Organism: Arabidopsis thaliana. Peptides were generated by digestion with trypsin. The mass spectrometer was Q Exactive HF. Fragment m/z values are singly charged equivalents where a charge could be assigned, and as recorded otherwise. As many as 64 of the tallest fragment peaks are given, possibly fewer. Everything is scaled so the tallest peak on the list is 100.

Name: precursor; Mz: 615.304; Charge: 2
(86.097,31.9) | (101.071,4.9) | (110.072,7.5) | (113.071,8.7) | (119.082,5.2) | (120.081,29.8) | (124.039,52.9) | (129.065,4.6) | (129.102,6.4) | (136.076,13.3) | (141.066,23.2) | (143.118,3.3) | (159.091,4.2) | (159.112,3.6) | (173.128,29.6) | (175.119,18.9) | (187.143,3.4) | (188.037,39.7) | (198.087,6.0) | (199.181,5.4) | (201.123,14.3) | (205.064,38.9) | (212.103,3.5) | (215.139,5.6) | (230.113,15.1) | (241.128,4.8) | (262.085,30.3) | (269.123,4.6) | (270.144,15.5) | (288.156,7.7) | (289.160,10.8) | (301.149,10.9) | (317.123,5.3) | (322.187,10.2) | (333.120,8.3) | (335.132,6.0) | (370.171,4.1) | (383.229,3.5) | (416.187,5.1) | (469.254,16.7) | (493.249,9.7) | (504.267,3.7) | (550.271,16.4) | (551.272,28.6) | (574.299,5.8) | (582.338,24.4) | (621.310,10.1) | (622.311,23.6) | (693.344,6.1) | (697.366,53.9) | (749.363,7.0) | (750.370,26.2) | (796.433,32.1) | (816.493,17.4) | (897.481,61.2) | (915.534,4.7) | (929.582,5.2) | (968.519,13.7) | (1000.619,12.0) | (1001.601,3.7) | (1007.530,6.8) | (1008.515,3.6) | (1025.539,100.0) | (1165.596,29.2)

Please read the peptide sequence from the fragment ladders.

In neutral form, the 2+ precursor at m/z 615.304 has a mass of 1228.593 Da.

For the y series, read from the C-terminus and start from water plus a proton (19.018):
y1 175.119: +156.101 = R
y2 322.187: +147.068 = F
y3 469.254: +147.067 = F
y4 582.338: +113.084 = L/I
y5 697.366: +115.028 = D
y6 796.433: +99.067 = V
y7 897.481: +101.048 = T
y8 968.519: +71.038 = A
y9 1025.539: +57.020 = G
How far from the last y ion to MH+? 204.06 = a mass that would fit G + M(+15.99)

b series, N-terminal end first, starting from the mass of a proton (1.007):
b2 205.064: +204.057 = a mass that would fit G + M(+15.99)
b3 262.085: +57.021 = G
b4 333.120: +71.035 = A

Reading, N- to C-terminus: [204.057]GATVDLFFR (unresolved stretches are given as masses). Leu and Ile weigh the same, so both are written L.

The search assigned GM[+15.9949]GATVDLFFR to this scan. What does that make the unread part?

GM[+15.9949] weighs 204.057, for the gap of 204.057.
Total: 1228.591 Da calculated, 1228.593 Da from the precursor.

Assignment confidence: 0.99
Annotated peaks: y1 175.119, y2 322.187, y3 469.254, y4 582.338, y5 697.366, y6 796.433, y7 897.481, y8 968.519, y9 1025.539, b2 205.064, b3 262.085, b4 333.120, y9-18 1007.530, y9-17 1008.515, y9-18^2+ 504.267, b2-64 141.066, b3-64 198.087, b4-64 269.123, b5-64 370.171, internal-GA-28 101.071, internal-GA 129.065, internal-TV-28 173.128, internal-TV 201.123, internal-GAT-18 212.103, internal-GAT 230.113, imm(L/I) 86.097, imm(F) 120.081